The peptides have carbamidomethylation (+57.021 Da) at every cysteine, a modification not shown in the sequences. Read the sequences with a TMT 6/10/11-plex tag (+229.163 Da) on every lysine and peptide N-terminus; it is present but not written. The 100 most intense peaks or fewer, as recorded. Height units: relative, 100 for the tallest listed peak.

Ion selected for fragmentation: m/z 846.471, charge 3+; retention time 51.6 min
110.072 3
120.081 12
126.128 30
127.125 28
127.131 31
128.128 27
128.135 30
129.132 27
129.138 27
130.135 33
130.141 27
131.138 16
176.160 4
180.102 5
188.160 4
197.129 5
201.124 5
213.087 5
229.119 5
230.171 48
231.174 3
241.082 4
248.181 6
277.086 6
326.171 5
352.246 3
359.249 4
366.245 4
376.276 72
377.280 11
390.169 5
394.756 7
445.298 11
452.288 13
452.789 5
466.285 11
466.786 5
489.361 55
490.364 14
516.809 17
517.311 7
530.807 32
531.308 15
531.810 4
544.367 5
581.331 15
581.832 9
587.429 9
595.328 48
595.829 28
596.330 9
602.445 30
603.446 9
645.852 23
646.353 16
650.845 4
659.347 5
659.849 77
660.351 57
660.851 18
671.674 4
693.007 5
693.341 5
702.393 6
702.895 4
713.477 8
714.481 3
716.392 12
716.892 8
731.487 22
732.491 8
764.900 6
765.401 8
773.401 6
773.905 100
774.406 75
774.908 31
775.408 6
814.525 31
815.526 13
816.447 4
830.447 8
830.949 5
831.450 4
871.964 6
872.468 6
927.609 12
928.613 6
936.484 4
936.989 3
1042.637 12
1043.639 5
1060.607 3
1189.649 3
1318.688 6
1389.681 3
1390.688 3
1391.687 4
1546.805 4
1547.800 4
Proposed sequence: KGSGE(me)EEEIDIM(ox)ELLK, good
Elemental formula: C102[13C]12H192N21[15N]3O37S; Calculated monoisotopic mass: 2536.3915 Da; Explained intensity: 84%; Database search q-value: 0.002; From protein: Titin (Ttn, A2ASS6); Protein positions: 9457-9472
Fragment ions: 126.128 is tag reporter, 127.125 is tag reporter, 127.131 is tag reporter, 128.128 is tag reporter, 128.135 is tag reporter, 129.132 is tag reporter, 129.138 is tag reporter, 130.135 is tag reporter, 130.141 is tag reporter, 131.138 is tag reporter, 201.124 is internal-ID-CO, 229.119 is internal-ID, 230.171 is tag ion, 231.174 is tag ion iso1, 277.086 is internal-M(ox)E, 359.249 is y(1)-NH3, 366.245 is b(3)++, 376.276 is y(1), 377.280 is y(1) iso1, 390.169 is internal-IM(ox)E, 394.756 is b(4)++, 466.285 is b(5)++, 466.786 is b(5)++ iso1, 489.361 is y(2), 490.364 is y(2) iso1, 530.807 is b(6)++, 531.308 is b(6)++ iso1, 531.810 is b(6)++ iso2, 587.429 is b(1), 595.328 is b(7)++, 595.829 is b(7)++ iso1, 596.330 is b(7)++ iso2, 602.445 is y(3), 603.446 is y(3) iso1, 650.845 is b(8)-H2O++, 659.849 is b(8)++, 660.351 is b(8)++ iso1, 660.851 is b(8)++ iso2, 713.477 is b(3)-H2O, 714.481 is b(3)-H2O iso1, 716.392 is b(9)++, 716.892 is b(9)++ iso1, 731.487 is b(3), 732.491 is b(3) iso1, 764.900 is b(10)-H2O++, 765.401 is b(10)-H2O++ iso1, 773.905 is b(10)++, 774.406 is b(10)++ iso1, 774.908 is b(10)++ iso2, 775.408 is b(10)++ iso3, 814.525 is y(5)-CH4SO, 815.526 is y(5)-CH4SO iso1, 830.447 is b(11)++, 830.949 is b(11)++ iso1, 831.450 is b(11)++ iso2, 927.609 is y(6)-CH4SO, 928.613 is y(6)-CH4SO iso1, 1042.637 is y(7)-CH4SO, 1043.639 is y(7)-CH4SO iso1, 1060.607 is b(6), 1189.649 is b(7), 1318.688 is b(8), 1546.805 is b(10), 1547.800 is b(10) iso1

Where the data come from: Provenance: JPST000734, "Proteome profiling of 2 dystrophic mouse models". The analysed material came from Mus musculus. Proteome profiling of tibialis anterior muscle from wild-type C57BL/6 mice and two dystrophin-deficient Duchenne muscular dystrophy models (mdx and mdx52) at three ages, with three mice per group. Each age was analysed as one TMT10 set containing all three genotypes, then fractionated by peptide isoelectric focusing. Proteolytic enzyme: trypsin. Acquired on Q Exactive with HCD.